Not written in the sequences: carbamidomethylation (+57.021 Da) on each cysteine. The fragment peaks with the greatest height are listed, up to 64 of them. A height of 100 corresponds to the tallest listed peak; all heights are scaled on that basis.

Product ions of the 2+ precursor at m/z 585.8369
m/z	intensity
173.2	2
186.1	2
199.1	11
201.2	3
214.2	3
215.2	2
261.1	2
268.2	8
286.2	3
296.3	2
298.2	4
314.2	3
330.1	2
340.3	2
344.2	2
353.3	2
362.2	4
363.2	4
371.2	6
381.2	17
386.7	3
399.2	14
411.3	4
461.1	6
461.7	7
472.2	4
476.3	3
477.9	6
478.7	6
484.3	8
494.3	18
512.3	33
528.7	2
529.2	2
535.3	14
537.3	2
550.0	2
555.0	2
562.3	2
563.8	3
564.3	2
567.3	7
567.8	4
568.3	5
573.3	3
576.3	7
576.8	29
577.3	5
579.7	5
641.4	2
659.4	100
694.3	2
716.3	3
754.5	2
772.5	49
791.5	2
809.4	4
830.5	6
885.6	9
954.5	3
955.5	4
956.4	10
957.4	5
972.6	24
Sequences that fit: {"TPSILPSITNK": "99%"}
Modified residues: none
Precursor mass error: -5.4 ppm
Explained intensity: 69%
Bonds covered: 8 of 10
Species: Prymnesium parvum
Annotated peaks: y6 at 659.4 | y7 at 772.5 | b5 at 512.3 | prec-H2O²⁺ at 576.8 | y9 at 972.6 | b5-H2O at 494.3 | b4-H2O at 381.2 | y10²⁺ at 535.3 | b4 at 399.2 | b2 at 199.1 | y8 at 885.6 | b3-H2O at 268.2 | a4 at 371.2 | b8 at 809.4 | y3 at 362.2 | b3 at 286.2 | y7²⁺ at 386.7 | y9-H2O at 954.5 | y5 at 562.3 | y3-H2O at 344.2 | b8-H2O at 791.5 | y7-H2O at 754.5 | y2 at 261.1 | y6-H2O at 641.4

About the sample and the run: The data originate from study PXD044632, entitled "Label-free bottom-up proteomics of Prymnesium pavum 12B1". Sampled organism(s): Prymnesium parvum. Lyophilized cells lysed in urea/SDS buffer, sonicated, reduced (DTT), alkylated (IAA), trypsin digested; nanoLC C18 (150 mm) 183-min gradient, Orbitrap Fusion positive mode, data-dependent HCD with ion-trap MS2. Sample conditions: strain: 12B1; material: lyophilized cell pellet; extract: tryptic peptides (urea/SDS lysate). Proteolysis was carried out with trypsin. Acquired on Orbitrap Fusion with CID. Fragment m/z values are accurate only to about 0.5.